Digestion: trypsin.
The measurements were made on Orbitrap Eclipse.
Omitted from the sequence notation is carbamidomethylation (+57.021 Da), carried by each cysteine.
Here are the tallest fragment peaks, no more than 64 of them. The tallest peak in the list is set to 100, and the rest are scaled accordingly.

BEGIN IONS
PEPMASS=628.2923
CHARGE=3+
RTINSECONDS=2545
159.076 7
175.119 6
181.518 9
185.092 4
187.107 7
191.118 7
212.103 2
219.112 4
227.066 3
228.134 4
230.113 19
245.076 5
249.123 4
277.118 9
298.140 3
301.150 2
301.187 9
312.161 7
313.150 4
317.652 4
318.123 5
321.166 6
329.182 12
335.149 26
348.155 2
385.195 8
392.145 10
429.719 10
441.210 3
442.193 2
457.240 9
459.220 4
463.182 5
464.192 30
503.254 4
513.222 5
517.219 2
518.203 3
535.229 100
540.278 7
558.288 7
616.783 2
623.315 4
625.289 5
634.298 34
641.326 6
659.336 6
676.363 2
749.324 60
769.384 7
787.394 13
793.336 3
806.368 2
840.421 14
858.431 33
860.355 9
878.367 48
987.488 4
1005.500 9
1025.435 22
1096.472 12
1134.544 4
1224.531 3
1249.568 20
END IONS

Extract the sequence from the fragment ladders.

For precursor m/z 628.2923 and charge 3+: neutral mass 1881.855 Da.

y ions read from the C-terminal end; the starting point is water plus a proton (19.018):
y1 175.119: +156.101 = R
y2 335.149: +160.030 = C(+57.02)
y3 464.192: +129.043 = E
y4 535.229: +71.037 = A
y5 634.298: +99.069 = V
y6 749.324: +115.026 = D
y7 878.367: +129.043 = E
y8 1025.435: +147.068 = F
y9 1096.472: +71.037 = A
y10 1224.531: +128.059 = Q
The last y ion falls 658.33 short of MH+, which corresponds to an unresolved gap

Stepping through the b ions from the N-terminus, beginning from a proton (1.007):
b2 159.076: +158.069 = a gap consistent with A + S, or G + T
b3 230.113: +71.037 = A
b4 329.182: +99.069 = V
b5 457.240: +128.058 = Q
b6 558.288: +101.048 = T
b7 659.336: +101.048 = T
b8 787.394: +128.058 = Q
b9 858.431: +71.037 = A
b10 1005.500: +147.069 = F
b11 1134.544: +129.044 = E
b12 1249.568: +115.024 = D

These singly charged ions give only part of the sequence: [158.069 Da]AVQTTQAFEDVAECR.

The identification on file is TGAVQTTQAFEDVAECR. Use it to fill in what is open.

Gap 158.069 -> TG (158.069)
Calculated mass 1881.853 Da; observed 1881.855 Da.

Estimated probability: 99%
Peak labels:
- y(4), 535.229
- y(6), 749.324
- y(7), 878.367
- y(5), 634.298
- b(9), 858.431
- y(3), 464.192
- y(2), 335.149
- y(8), 1025.435
- b(12), 1249.568
- b(3), 230.113
- b(9)-H2O, 840.421
- b(8), 787.394
- b(4), 329.182
- y(9), 1096.472
- internal FED, 392.145
- y(7)-H2O, 860.355
- b(10), 1005.500
- a(4), 301.187
- internal FE, 277.118
- b(5), 457.240
- b(2), 159.076
- b(8)-H2O, 769.384
- b(6)-H2O, 540.278
- internal AF-CO, 191.118
- b(6), 558.288
- y(1), 175.119
- b(7), 659.336
- b(7)-H2O, 641.326
- internal ED, 245.076
- y(8)++, 513.222
- y(2)-NH3, 318.123
- internal AFED, 463.182
- internal QTTQ, 459.220
- internal AF, 219.112
- b(10)-H2O, 987.488
- b(11), 1134.544
- internal FE-CO, 249.123
- internal VQ, 228.134
- y(5)++, 317.652
- y(4)-NH3, 518.203
- y(10), 1224.531
- internal ED-H2O, 227.066
- y(4)-H2O, 517.219
- internal AFE, 348.155
- internal TQA, 301.150
- b(3)-H2O, 212.103